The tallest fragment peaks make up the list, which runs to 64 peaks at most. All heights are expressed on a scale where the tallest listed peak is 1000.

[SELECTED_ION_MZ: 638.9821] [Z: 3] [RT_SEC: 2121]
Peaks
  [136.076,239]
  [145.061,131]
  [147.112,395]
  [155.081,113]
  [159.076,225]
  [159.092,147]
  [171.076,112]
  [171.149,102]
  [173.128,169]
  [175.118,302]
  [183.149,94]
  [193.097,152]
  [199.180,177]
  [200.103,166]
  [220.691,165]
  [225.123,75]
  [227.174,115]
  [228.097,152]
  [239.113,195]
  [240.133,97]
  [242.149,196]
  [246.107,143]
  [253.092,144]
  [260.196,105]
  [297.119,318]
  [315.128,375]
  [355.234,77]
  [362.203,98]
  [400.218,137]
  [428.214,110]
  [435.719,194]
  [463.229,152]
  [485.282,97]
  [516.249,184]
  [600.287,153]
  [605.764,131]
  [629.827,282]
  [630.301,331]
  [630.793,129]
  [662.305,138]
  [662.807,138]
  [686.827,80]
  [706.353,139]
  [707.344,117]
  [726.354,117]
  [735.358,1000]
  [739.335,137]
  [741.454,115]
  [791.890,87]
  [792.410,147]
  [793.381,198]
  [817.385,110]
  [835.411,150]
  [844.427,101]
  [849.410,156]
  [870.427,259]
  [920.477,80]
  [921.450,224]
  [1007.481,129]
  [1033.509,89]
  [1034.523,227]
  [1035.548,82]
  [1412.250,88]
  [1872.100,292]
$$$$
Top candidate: SGTSIPLHDHPGMHGMLK (confident)
Chemical formula: C82H131N25O24S2; Error: +0.2 ppm; Matched intensity: 37%; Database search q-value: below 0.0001; Residues the ladder does not order: S1-G2, H8-D9, P11-G12, M13-M16
Annotated peaks: 147.11 is y1, 260.20 is y2, 870.43 is y8, 435.72 is y8++, 1007.48 is y9, 630.30 is y11++, 686.83 is y12++, 735.36 is y13++, 791.89 is y14++, 835.41 is y15++, 145.06 is b2, 246.11 is b3, 600.29 is b12++, 726.35 is y13-H2O++, 228.10 is b3-H2O, 315.13 is b4-H2O, 428.21 is b5-H2O, 463.23 is internal PLHD

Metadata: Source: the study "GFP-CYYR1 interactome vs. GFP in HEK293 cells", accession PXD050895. Organism(s): Homo sapiens. Sample details: strain: HEK293; material: cell lysate; extract: GFP-Trap affinity pull-down. Protease for the digest: trypsin. Fragmentation was carried out by HCD, with Q Exactive HF-X as the instrument.